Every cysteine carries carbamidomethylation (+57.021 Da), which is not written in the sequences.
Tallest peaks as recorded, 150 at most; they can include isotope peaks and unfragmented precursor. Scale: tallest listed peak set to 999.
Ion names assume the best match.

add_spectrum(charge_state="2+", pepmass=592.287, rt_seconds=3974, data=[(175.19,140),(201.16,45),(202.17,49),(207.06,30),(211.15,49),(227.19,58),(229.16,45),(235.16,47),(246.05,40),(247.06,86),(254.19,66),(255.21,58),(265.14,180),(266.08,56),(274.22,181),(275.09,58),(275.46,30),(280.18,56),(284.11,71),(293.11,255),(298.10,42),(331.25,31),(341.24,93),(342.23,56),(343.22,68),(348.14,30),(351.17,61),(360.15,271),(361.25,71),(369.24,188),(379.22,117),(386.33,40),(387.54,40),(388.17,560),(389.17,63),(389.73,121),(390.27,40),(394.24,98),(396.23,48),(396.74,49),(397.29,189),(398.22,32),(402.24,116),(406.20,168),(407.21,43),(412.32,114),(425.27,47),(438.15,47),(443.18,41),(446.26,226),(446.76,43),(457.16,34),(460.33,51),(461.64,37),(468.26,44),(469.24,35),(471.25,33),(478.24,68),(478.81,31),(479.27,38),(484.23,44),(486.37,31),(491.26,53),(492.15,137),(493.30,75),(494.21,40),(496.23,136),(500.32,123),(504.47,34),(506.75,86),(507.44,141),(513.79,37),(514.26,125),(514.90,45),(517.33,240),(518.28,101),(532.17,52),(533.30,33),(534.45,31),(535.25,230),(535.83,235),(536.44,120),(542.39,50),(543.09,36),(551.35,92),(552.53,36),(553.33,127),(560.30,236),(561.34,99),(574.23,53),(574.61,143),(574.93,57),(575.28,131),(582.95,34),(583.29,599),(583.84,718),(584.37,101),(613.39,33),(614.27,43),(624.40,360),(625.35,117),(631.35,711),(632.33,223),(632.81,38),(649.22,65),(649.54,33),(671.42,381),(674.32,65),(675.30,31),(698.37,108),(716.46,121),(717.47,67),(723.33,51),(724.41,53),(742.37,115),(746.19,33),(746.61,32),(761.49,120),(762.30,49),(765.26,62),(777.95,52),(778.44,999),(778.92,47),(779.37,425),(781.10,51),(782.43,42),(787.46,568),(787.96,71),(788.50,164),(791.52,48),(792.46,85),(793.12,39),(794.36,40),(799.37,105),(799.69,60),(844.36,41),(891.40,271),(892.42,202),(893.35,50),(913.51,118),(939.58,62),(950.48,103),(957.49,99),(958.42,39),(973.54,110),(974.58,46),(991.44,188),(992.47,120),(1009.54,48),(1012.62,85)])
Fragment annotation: 175.19 [y_1] | 265.14 [a_2] | 274.22 [y_2] | 293.11 [b_2] | 388.17 [b_3-H2O] | 389.17 [b_3-H2O isotope] | 389.73 [y_6²⁺] | 402.24 [y_3] | 406.20 [b_3] | 407.21 [b_3 isotope] | 446.26 [y_7²⁺] | 500.32 [y_4-NH3] | 517.33 [y_4] | 518.28 [y_4 isotope] | 535.25 [b_4-H2O] | 553.33 [b_4] | 583.29 [parent-H2O²⁺] | 631.35 [y_5] | 632.33 [y_5 isotope] | 778.44 [y_6] | 782.43 [b_6] | 891.40 [y_7] | 991.44 [b_8-H2O] | 1009.54 [b_8]
Candidate sequences:
  EYIFNDQVR - 0.99
Mods: none
Molecular formula: C53H78N14O17
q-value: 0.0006
Protein's organism: Prymnesium parvum
Observed mass: 1182.559 Da
Order not shown by the fragments: E1-Y2

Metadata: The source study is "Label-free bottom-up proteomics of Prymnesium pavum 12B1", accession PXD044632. Sample origin: Prymnesium parvum. Sample details: strain: 12B1; material: lyophilized cell pellet; extract: tryptic peptides (urea/SDS lysate). The proteins were cleaved with trypsin. Precursors were fragmented using CID; instrument: Orbitrap Fusion. Fragments were measured at unit resolution, so match them within 0.5 m/z.